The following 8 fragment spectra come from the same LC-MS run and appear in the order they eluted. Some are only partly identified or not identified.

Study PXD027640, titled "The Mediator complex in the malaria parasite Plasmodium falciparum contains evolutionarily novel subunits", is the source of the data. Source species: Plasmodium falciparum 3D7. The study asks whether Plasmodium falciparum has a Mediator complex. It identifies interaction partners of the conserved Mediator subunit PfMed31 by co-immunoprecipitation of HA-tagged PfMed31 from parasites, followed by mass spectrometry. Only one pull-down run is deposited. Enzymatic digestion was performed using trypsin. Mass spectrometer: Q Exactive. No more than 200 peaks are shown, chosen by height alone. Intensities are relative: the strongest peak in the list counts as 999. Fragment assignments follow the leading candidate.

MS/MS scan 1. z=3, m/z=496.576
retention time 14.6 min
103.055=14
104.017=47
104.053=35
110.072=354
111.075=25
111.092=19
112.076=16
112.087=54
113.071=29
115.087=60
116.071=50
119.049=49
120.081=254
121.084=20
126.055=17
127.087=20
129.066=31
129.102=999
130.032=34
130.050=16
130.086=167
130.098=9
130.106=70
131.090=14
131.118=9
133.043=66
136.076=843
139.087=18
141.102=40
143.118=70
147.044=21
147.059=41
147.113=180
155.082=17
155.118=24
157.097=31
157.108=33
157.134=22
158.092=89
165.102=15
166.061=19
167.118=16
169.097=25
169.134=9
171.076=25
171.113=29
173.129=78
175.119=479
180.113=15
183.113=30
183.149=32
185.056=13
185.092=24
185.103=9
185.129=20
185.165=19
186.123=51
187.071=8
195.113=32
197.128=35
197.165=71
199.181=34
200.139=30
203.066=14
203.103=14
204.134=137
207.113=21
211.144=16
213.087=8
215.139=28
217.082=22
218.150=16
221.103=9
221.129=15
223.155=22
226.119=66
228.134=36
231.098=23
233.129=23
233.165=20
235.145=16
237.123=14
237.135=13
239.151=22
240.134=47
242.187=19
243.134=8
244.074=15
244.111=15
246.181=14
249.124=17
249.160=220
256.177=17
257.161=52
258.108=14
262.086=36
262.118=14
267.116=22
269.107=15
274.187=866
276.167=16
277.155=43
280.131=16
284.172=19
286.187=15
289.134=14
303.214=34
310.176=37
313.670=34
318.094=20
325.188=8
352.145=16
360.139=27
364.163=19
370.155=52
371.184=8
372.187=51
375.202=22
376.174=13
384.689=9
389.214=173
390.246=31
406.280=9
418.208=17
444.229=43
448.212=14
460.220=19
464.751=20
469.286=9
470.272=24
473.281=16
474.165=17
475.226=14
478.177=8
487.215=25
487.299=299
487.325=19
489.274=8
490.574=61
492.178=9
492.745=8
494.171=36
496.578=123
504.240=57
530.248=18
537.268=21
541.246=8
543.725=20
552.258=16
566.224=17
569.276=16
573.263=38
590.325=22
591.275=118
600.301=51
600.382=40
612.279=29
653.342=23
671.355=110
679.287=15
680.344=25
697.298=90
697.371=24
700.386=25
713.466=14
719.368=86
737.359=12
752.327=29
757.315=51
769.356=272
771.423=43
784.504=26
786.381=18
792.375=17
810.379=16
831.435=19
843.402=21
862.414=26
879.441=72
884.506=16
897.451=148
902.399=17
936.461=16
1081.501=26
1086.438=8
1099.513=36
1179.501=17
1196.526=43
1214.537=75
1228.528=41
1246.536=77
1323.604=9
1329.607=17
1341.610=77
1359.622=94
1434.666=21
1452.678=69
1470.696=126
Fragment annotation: y1 +R (175.12), y2 +V (274.19), y3 +D (389.21), y3²⁺ (195.11), y4 +D (504.24), y5 +S (591.28), y6 +K (719.37), y10 (1246.54), y11 +L (1359.62), b2 +KL (242.19), b6 (769.36), b7 +K (897.45), b8²⁺ +S (492.75), b9 +D (1099.51), b10 +D (1214.54), y1-H2O (157.11), y1-NH3 (158.09), y2-H2O (256.18), y2-NH3 (257.16), y3-NH3 (372.19), y4-NH3 (487.22), y4-NH3²⁺ (244.11), y5-H2O (573.26), y10-H2O (1228.53), y11-H2O (1341.61), b3-H2O²⁺ (186.12), b6-NH3 (752.33), b6-H2O²⁺ (376.17), b7-H2O (879.44), b9-H2O (1081.50), b10-H2O (1196.53), parent-H2O³⁺ (490.57), parent³⁺ (496.58), int(SDD) (318.09), int(LFN) (375.20), immonium R-NH3 (112.09), immonium F (120.08), immonium F M+1 (121.08)
Peptide candidates:
1. KLFNLDKSDDVR, carrying a calcium ion in place of two protons (+37.947 Da) at an undetermined site - good, 90%
Neutral mass: 1486.706 Da

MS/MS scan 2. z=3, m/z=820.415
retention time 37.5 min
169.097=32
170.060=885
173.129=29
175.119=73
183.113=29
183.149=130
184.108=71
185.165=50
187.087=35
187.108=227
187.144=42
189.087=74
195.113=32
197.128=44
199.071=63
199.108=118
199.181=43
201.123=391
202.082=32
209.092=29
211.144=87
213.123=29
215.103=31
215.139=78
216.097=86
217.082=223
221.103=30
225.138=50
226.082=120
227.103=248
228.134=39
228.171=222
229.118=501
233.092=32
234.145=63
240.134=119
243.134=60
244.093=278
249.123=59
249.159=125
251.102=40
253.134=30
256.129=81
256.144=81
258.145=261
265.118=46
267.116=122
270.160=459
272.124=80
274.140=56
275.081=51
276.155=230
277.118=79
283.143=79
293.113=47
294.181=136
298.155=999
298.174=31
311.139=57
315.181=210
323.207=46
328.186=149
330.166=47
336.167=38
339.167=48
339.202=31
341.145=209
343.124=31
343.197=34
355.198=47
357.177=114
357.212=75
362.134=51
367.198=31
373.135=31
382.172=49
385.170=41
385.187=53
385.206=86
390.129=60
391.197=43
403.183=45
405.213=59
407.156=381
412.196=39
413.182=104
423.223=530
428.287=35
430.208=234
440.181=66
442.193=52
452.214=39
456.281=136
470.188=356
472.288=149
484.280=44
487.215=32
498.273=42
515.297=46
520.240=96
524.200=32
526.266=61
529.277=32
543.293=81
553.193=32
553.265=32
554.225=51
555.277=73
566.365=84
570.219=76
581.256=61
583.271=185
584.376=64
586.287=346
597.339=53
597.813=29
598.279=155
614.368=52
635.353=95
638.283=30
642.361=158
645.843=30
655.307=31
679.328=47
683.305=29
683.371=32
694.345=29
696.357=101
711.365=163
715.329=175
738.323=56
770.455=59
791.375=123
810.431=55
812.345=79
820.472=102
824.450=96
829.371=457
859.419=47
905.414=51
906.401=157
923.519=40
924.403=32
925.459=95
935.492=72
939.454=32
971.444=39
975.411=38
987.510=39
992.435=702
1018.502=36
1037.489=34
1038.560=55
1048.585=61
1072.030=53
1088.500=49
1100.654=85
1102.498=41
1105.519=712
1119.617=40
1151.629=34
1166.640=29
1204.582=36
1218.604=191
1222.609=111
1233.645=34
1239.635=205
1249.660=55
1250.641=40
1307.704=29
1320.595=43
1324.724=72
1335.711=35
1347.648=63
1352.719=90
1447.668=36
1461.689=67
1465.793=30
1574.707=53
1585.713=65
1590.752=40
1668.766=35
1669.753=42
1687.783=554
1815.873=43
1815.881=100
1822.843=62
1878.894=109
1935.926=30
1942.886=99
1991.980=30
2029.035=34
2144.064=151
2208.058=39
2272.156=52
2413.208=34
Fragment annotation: y2 +EK (276.16), y3 +F (423.22), y4 +Y (586.29), y5 +E (715.33), y6 +N (829.37), y7 +Y (992.44), y8 +L (1105.52), y8²⁺ (553.27), y9 +I (1218.60), y10 +E (1347.65), y11 +N (1461.69), y13 +PE (1687.78), y14 +K (1815.88), y17²⁺ +DIV (1072.03), b2 +WK (315.18), b3 +D (430.21), b4 +I (543.29), b5 +V (642.36), b6 +K (770.46), b10 (1239.64), b11 +I (1352.72), b12 +L (1465.79), y2-H2O (258.15), y3-H2O (405.21), y6-NH3 (812.35), y7-NH3 (975.41), y8-NH3 (1088.50), b2-NH3 (298.16), b3-H2O (412.20), b3-NH3 (413.18), b4-NH3 (526.27), b10-NH3 (1222.61), a4 (515.30), a5 (614.37), a11 (1324.72), int(PE-CO) (199.11), int(DI-CO) (201.12), int(PE-H2O) (209.09), int(EI-CO) (215.14), int(EN-CO) (216.10), int(EN-H2O) (226.08), int(PE) (227.10), int(VK) (228.17), int(DI) (229.12), int(EI) (243.13), int(EN) (244.09), int(FE-CO) (249.12), int(EY-CO) (265.12), int(FE) (277.12), int(YF-CO) (283.14), int(EY) (293.11), int(YF) (311.14), int(DIV) (328.19), int(NEI-H2O) (339.17), int(PEN) (341.15), int(KPE) (355.20), int(NEI) (357.18), int(KDI) (357.21), int(ENE) (373.14), int(LYN) (391.20), int(YNE) (407.16), int(EYF) (440.18), int(KDIV) (456.28), int(PENE) (470.19), int(LYNE) (520.24), int(NEYF) (554.23), int(YNEY) (570.22), int(PENEI) (583.27), int(PENEIL) (696.36)
Peptide candidates:
1. WKDIVKPENEILYNEYFEK at M+2 - firm, 99%
Backbone bonds with an ion: 15 of 18
Neutral mass: 2458.223 Da (M+2 peak)
Order taken from the database: W1-K2, P7-E8, E18-K19

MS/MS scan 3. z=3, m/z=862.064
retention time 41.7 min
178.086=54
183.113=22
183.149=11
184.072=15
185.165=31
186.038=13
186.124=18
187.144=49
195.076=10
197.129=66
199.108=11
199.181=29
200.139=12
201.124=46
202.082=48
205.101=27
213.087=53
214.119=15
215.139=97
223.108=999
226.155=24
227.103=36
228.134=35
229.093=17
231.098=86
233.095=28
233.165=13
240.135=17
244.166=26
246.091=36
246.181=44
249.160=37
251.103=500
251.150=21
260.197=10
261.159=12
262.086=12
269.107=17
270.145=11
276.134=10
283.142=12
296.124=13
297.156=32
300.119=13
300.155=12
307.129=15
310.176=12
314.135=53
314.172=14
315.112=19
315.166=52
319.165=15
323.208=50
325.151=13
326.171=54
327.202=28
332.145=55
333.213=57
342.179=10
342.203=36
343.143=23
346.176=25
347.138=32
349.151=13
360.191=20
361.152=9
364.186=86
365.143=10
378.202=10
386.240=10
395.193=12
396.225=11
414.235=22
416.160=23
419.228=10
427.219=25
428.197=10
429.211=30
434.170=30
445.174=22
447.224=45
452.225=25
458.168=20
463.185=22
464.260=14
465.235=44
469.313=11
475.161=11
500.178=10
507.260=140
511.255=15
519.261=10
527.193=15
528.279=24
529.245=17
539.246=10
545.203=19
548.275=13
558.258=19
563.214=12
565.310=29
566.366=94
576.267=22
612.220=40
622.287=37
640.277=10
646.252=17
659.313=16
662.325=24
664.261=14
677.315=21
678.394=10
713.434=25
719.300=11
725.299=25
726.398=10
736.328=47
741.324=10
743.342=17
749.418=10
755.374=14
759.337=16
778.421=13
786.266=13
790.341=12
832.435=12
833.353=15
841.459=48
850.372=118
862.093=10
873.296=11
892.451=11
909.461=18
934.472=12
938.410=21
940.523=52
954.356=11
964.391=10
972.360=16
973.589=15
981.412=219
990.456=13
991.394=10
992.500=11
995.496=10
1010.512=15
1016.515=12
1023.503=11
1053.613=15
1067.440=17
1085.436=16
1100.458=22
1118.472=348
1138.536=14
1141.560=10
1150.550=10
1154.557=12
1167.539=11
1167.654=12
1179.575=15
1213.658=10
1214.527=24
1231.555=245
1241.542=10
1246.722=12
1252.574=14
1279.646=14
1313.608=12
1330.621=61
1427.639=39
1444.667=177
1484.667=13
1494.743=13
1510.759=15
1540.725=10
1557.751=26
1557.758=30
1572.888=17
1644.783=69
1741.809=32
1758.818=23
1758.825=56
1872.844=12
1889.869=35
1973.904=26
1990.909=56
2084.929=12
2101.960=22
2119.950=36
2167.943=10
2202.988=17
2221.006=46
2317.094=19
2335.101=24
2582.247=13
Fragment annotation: y2 +VK (246.18), y3 +S (333.21), y4 +C(pam) (507.26), y5 +D (622.29), y6 +N (736.33), y7 +N (850.37), y8 +M (981.41), y9 +H (1118.47), y10 +L (1231.56), y11 +V (1330.62), y12 +N (1444.67), y13 +I (1557.75), y14 +S (1644.78), y15 +N (1758.83), y16 +M (1889.87), y17 +T (1990.91), y18 +E (2119.95), y19 +T (2221.01), y20²⁺ +L (1167.54), b2 +SY (251.10), b3 +L (364.19), b4 +T (465.24), y6-NH3 (719.30), y7-NH3 (833.35), y8-NH3 (964.39), y9-H2O (1100.46), y10-NH3 (1214.53), y11-NH3 (1313.61), y12-NH3 (1427.64), y13-NH3 (1540.73), y15-NH3 (1741.81), y16-NH3 (1872.84), y17-NH3 (1973.90), y18-H2O (2101.96), y19-H2O (2202.99), b3-H2O (346.18), b4-H2O (447.22), b5-H2O (576.27), b6-H2O (677.32), a2 (223.11), int(SI-H2O) (183.11), int(NS-H2O) (184.07), int(NV-CO) (186.12), int(LT-CO) (187.14), int(LT-H2O) (197.13), int(IN-CO) (200.14), int(SI) (201.12), int(NS) (202.08), int(TM-CO) (205.10), int(TE-H2O) (213.09), int(NV) (214.12), int(LT) (215.14), int(IN) (228.13), int(NN) (229.09), int(TE) (231.10), int(TM) (233.10), int(MN) (246.09), int(LH) (251.15), int(C(pam)S) (262.09), int(HM) (269.11), int(NSI-H2O) (297.16), int(TET-H2O) (314.14), int(NSI) (315.17), int(INV) (327.20), int(TET) (332.15), int(C(pam)SV-H2O) (343.14), int(TMN) (347.14), int(YLT-H2O) (360.19), int(C(pam)SV) (361.15), int(YLT) (378.20), int(SINV) (414.24), int(NSIN) (429.21), int(TMNS) (434.17), int(TETM) (463.19), int(NVLH) (464.26), int(MNND) (475.16)
Peptide candidates:
1. SYLTETMNSINVLHMNNDC(pam)SVK - good, 90%
Backbone bonds with an ion: 19 of 21
Neutral mass: 2583.170 Da
Order taken from the database: S1-Y2, V21-K22

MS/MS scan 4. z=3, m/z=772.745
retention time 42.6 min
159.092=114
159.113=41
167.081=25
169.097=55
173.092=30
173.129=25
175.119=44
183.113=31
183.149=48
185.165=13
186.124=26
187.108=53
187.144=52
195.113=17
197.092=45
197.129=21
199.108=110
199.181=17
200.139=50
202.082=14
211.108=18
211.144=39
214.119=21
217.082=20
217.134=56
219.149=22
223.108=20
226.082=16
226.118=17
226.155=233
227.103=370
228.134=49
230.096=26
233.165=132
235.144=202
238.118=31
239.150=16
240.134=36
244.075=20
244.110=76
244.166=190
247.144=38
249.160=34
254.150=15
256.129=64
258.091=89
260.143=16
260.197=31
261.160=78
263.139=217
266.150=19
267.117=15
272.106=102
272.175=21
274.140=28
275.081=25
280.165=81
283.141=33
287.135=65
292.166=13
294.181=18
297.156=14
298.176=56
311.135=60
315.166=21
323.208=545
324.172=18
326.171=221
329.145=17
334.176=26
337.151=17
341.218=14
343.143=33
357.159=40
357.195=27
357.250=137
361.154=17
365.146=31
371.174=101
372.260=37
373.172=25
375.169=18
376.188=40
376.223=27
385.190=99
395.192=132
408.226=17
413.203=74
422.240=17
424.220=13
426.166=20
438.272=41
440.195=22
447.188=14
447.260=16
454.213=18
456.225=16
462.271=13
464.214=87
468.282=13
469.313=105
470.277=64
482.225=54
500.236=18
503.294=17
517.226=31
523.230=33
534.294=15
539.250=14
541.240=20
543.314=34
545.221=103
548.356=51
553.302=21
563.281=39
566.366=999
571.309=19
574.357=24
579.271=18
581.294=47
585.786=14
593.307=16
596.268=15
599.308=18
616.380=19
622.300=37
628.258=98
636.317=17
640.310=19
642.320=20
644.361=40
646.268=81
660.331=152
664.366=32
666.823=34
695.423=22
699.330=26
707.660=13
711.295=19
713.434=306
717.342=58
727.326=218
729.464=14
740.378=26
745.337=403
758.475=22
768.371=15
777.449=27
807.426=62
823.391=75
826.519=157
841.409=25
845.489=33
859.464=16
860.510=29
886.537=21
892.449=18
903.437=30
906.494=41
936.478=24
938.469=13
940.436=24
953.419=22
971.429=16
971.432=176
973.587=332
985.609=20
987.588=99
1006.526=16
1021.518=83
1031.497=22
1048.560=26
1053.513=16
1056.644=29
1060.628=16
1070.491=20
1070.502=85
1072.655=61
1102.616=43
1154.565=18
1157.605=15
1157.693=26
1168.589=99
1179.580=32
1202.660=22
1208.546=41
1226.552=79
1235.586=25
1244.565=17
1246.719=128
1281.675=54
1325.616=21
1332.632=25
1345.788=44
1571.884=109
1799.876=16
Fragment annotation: -
Peptide candidates: no peptide assigned
Neutral mass: 2315.213 Da

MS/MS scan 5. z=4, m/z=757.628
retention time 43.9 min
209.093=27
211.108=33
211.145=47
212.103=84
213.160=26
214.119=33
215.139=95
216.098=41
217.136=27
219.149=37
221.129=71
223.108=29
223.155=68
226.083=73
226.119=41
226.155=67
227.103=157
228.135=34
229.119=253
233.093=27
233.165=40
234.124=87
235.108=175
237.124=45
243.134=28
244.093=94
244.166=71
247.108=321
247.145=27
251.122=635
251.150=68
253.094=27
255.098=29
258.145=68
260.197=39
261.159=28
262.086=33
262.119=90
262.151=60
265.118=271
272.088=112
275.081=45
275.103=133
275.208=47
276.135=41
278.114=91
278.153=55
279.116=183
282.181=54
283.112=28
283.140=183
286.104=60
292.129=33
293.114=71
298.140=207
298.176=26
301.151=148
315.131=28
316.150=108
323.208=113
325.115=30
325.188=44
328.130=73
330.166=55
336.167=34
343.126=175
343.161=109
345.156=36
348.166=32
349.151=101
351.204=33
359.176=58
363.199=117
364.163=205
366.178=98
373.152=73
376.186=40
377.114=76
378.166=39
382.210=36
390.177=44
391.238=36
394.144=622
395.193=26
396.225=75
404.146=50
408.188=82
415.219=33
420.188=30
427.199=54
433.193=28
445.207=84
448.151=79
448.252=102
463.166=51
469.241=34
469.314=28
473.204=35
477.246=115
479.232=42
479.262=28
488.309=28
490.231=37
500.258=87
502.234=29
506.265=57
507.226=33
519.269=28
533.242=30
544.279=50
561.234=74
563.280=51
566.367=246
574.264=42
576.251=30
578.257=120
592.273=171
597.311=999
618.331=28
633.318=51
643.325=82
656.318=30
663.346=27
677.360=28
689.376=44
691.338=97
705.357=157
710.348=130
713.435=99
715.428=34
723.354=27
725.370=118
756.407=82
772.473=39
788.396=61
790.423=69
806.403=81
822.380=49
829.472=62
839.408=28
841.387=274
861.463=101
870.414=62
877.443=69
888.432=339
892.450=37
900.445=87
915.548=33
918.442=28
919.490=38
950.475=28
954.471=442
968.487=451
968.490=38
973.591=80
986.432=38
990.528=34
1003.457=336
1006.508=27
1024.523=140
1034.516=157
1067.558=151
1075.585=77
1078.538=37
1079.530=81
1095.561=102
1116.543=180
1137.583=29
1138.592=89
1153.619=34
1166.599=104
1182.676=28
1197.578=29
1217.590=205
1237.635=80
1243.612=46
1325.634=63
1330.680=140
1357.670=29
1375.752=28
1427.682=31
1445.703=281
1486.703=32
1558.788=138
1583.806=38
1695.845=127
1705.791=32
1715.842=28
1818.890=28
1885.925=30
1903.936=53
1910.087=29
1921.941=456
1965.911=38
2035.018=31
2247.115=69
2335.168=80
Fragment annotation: -
Peptide candidates: unassigned
Neutral mass: 3026.483 Da

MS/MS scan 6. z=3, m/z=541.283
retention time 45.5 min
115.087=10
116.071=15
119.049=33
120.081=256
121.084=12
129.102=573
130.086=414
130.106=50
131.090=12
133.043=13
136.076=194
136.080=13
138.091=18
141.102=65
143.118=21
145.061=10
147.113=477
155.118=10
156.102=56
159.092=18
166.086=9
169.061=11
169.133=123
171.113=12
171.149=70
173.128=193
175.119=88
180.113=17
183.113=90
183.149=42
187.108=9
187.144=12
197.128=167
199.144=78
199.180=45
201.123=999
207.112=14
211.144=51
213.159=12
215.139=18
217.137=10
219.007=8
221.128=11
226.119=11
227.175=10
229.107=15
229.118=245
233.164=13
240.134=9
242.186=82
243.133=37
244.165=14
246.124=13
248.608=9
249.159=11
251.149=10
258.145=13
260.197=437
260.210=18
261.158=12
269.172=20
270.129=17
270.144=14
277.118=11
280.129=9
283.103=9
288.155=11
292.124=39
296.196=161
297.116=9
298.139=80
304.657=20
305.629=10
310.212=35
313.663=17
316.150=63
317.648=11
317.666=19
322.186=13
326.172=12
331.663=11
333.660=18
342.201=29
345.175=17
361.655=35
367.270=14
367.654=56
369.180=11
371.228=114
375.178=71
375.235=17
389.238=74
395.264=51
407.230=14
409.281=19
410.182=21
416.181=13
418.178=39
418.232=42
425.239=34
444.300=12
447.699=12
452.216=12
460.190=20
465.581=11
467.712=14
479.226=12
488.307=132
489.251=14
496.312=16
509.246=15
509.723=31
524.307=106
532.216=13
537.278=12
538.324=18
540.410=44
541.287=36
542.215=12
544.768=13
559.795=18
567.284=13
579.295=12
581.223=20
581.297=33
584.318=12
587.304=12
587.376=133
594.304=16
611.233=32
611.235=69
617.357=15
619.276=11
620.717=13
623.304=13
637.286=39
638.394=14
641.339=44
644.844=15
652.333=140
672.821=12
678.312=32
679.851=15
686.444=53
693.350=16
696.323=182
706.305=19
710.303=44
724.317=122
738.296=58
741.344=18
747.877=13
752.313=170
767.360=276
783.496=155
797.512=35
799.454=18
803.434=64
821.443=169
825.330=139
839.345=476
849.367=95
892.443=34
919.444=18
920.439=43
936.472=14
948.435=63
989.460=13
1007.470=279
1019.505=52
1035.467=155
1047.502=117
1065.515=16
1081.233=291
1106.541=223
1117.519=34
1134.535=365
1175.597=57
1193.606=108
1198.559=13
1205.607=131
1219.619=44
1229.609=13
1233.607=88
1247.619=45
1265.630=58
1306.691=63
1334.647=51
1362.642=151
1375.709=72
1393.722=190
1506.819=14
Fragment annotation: -
Peptide candidates: unidentified
Neutral mass: 1620.827 Da

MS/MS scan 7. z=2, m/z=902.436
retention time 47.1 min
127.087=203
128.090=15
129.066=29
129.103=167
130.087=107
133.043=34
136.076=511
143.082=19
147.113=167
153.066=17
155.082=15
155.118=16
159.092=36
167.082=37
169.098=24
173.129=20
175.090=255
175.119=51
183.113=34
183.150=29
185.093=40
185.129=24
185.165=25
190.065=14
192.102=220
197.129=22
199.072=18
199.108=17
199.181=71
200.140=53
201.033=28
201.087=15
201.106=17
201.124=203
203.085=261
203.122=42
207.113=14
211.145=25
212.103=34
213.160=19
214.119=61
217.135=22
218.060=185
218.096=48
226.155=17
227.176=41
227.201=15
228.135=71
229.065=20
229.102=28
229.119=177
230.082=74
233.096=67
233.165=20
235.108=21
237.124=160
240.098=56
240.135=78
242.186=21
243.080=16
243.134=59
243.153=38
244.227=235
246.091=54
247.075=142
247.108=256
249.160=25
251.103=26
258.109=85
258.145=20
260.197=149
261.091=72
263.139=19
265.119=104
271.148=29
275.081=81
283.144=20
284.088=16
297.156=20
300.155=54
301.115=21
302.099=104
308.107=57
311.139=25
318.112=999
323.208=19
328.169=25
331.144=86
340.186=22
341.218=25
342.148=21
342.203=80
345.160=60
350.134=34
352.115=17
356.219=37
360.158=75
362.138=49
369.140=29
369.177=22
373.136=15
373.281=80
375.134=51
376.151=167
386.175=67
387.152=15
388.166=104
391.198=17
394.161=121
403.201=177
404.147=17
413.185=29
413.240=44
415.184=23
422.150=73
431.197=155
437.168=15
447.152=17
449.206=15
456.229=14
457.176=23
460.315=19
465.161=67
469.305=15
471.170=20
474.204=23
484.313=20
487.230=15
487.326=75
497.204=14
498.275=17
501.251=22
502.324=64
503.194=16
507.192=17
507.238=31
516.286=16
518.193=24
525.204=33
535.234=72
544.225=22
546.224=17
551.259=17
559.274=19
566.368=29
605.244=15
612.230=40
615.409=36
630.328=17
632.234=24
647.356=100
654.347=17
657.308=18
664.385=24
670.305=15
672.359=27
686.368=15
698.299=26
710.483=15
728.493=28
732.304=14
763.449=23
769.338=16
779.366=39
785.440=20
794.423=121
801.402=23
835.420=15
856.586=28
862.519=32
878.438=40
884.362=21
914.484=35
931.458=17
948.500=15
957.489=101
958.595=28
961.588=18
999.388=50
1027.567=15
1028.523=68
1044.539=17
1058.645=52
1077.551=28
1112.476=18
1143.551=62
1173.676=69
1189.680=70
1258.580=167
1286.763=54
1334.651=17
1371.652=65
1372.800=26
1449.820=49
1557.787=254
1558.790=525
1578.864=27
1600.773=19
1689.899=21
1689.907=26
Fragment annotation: y1 +K (147.11), y2 +I (260.20), y3 +L (373.28), y4 +N (487.33), y5 +C(cam) (647.36), y6 +F (794.42), y7 +Y (957.49), y8 +A (1028.52), y9 +D (1143.55), y10 +D (1258.58), y11 +I (1371.65), b2 +AM (203.09), b3 +D (318.11), b4 +L (431.20), y1-H2O (129.10), y1-NH3 (130.09), y2-H2O (242.19), y5-NH3 (630.33), b4-H2O (413.19), a2 (175.09), a4 (403.20), int(DDA) (302.10), int(NLI) (341.22), int(DLI) (342.20), int(DAY) (350.13), int(MDL) (360.16), int(C(cam)NL) (388.17), int(IDDA) (415.18), int(FC(cam)N) (422.15), int(DDAY) (465.16), int(YFC(cam)) (471.17), int(DAYF) (497.20), int(C(cam)NLI) (501.25), int(FC(cam)NL) (535.23), immonium C(cam) (133.04), immonium Y (136.08)
Peptide candidates:
1. AMDLIDDAYFC(cam)NLIK at M+2 - firm, 99%
Backbone bonds with an ion: 13 of 14
Neutral mass: 1802.857 Da (M+2 peak)
Order taken from the database: A1-M2

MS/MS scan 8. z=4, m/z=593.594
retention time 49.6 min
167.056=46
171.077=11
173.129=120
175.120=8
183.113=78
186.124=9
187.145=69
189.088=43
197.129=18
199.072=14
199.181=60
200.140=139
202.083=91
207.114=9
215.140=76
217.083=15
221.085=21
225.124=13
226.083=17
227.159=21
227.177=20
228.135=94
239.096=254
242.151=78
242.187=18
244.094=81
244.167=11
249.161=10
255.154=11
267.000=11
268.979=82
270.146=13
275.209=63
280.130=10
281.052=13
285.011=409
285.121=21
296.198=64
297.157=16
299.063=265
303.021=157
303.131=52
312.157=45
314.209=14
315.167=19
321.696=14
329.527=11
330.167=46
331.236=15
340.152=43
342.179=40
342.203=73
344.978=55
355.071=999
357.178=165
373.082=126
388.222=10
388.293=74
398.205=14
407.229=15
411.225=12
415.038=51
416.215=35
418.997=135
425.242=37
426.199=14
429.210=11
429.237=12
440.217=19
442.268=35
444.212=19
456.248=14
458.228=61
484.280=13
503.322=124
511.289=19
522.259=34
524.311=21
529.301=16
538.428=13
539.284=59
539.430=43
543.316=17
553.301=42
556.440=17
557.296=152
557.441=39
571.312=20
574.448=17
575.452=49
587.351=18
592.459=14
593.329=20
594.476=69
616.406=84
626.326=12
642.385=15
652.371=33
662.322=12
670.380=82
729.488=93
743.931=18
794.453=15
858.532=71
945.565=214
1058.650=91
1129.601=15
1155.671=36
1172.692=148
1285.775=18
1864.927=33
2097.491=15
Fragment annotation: y2 +KK (275.21), y3 +L (388.29), y4 +D (503.32), y5 +I (616.41), y6 +I (729.49), y7 +E (858.53), y8 +S (945.57), y9 +L (1058.65), y10 +N (1172.69), y11 +I (1285.78), y13²⁺ +SN (743.93), y14²⁺ +T (794.45), y19⁴⁺ (543.32), b3 +VTL (314.21), b4 +Q (442.27), b5 +D (557.30), b6 +I (670.38), y10-NH3 (1155.67), b2-H2O (183.11), b3-H2O (296.20), b4-NH3 (425.24), b5-H2O (539.28), b6-H2O (652.37), a2 (173.13), a5 (529.30), a6 (642.39), int(TSN-H2O) (285.12), int(SNI-H2O) (297.16), int(TSN) (303.13), int(LSE-H2O) (312.16), int(SNI) (315.17), int(LSE) (330.17), int(NIN) (342.18), int(DIL) (342.20), int(LQD) (357.18), int(LTSN) (416.22), int(SNIN) (429.21), int(NLSE) (444.21), int(TLQD) (458.23)
Peptide candidates:
1. VTLQDILTSNINLSEIIDLKK at M+1 - firm, 99%
Backbone bonds with an ion: 17 of 20
Neutral mass: 2370.347 Da (M+1 peak)
Order taken from the database: V1-T2, S9-N10